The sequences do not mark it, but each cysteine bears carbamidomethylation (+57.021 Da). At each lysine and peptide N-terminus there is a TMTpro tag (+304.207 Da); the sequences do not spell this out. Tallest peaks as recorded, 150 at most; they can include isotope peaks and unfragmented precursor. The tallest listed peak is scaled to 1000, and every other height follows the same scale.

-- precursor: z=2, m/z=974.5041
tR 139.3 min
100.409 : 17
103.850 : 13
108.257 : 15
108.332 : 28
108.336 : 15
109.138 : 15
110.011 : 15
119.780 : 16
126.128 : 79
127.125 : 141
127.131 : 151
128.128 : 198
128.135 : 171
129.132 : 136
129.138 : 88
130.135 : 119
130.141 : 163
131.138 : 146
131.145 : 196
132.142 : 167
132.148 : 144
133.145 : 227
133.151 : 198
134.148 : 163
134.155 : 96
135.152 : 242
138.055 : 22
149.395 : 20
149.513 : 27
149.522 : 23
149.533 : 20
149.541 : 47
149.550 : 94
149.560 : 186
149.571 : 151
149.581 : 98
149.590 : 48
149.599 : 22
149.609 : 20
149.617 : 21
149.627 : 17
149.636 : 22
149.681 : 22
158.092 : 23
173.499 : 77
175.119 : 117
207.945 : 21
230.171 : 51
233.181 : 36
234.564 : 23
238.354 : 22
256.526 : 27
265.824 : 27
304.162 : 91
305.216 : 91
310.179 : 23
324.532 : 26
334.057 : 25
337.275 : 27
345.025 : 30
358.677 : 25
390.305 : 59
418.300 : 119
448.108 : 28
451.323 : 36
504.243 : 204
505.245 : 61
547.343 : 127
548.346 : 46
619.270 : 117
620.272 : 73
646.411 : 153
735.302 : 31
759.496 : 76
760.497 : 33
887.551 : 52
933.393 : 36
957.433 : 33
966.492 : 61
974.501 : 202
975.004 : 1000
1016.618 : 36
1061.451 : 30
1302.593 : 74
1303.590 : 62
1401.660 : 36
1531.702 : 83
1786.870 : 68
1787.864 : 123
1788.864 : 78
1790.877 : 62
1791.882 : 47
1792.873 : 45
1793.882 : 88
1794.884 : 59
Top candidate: IQ[Deamidated]VLQQQADDAEER, probability 99%
PTMs: deamidation on Q2; Calculated monoisotopic mass: 1946.9870 Da; Precursor mass error: +3.4 ppm; Explained intensity: 59%; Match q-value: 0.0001; Neutral mass: 1946.994 Da; Order taken from the database: Q7-D9, A11-E12
Labelled peaks:
* 135.15 = reporter ion
* 133.15 = reporter ion
* 504.24 = y4
* 974.50 = precursor(2+)
* 133.15 = reporter ion
* 128.13 = reporter ion
* 131.15 = reporter ion
* 128.14 = reporter ion
* 132.14 = reporter ion
* 134.15 = reporter ion
* 130.14 = reporter ion
* 646.41 = b3
* 127.13 = reporter ion
* 131.14 = reporter ion
* 132.15 = reporter ion
* 127.13 = reporter ion
* 129.13 = reporter ion
* 547.34 = b2
* 418.30 = b1
* 130.14 = reporter ion
* 175.12 = y1
* 619.27 = y5
* 134.16 = reporter ion
* 305.22 = intact tag
* 304.16 = y2
* 129.14 = reporter ion
* 126.13 = reporter ion
* 759.50 = b4
* 1302.59 = y11
* 620.27 = y5 M+1
* 1303.59 = y11 M+1
* 505.25 = y4 M+1
* 390.31 = a1
* 887.55 = b5
* 548.35 = b2 M+1
* 933.39 = y8
* 1401.66 = y12
* 760.50 = b4 M+1
* 1061.45 = y9
* 158.09 = y1-NH3

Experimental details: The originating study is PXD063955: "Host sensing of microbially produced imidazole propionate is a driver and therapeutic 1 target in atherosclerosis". organism=Mus musculus. Cells lysed in 2% SDS/TCEP buffer with protease and phosphatase inhibitors, boiled, clarified; protein digested and analysed by LC-MS/MS on an Orbitrap Fusion, likely isobaric-labelled multiplexes with peptide fractions. Digest: trypsin. MS instrument: Orbitrap Fusion | fragmentation: HCD.